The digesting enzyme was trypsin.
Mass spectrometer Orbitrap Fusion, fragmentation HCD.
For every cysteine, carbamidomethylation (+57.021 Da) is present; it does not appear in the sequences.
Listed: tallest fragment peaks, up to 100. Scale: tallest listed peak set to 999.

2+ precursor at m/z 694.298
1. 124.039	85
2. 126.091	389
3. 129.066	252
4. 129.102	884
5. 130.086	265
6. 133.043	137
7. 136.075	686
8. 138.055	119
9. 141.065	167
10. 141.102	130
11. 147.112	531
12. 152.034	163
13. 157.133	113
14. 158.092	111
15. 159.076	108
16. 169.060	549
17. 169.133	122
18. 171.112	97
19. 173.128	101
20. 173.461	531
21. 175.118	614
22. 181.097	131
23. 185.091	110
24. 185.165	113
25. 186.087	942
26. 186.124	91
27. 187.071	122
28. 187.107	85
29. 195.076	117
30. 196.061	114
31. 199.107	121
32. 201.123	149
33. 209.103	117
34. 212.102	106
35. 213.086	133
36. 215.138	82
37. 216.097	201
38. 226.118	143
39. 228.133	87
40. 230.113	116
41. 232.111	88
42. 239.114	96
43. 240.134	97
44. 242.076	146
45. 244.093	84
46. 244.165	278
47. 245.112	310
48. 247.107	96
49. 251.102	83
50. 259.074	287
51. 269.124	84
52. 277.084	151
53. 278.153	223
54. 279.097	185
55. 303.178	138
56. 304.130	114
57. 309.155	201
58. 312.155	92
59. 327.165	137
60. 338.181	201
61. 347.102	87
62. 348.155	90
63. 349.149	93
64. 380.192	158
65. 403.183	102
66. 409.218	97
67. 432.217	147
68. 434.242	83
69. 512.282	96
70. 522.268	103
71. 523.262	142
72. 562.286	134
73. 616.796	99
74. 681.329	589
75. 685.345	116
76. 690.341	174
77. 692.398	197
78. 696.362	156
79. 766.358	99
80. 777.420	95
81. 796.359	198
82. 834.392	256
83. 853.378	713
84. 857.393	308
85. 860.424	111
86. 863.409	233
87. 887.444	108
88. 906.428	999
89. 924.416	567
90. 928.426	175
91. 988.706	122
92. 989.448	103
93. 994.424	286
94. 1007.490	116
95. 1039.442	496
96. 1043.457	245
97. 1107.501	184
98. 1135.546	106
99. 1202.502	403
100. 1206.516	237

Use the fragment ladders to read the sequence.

The precursor is at m/z 694.298, its charge is 2+, and its neutral mass is 1386.581 Da.

From a start of water plus a proton (19.018), the y ions read from the C-terminal end:
y1 175.118: +156.100 = R
y2 338.181: +163.063 = Y
y3 409.218: +71.037 = A
y4 523.262: +114.044 = N
y6 681.329: +158.067 = a mass that would fit A + S, or G + T
y7 796.359: +115.030 = D
y8 853.378: +57.019 = G
y9 924.416: +71.038 = A
y10 1039.442: +115.026 = D
y11 1202.502: +163.060 = Y
Step from the final y ion to the whole peptide (MH+): 185.09 = a mass that would fit A + N, or G + Q

The b series is read from the N-terminus and starts from a proton (1.007):
b2 186.087: +185.080 = a mass that would fit A + N, or G + Q
b3 349.149: +163.062 = Y

These singly charged ions give only part of the sequence: <185.080>YDAGD<158.067>NAYR.

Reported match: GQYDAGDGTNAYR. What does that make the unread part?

GQ accounts for the 185.080 gap (calc. 185.080).
GT accounts for the 158.067 gap (calc. 158.069).
The peptide's calculated mass is 1386.580 Da.

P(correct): 0.99
Interpreted peaks: 175.118 is y1 +R, 338.181 is y2 +Y, 409.218 is y3 +A, 523.262 is y4 +N, 681.329 is y6 +GT, 796.359 is y7 +D, 853.378 is y8 +G, 924.416 is y9 +A, 1039.442 is y10 +D, 1202.502 is y11 +Y, 186.087 is b2 +GQ, 349.149 is b3 +Y, 169.060 is b2-NH3, 158.092 is a2, 244.093 is internal-DAG, 136.075 is immonium Y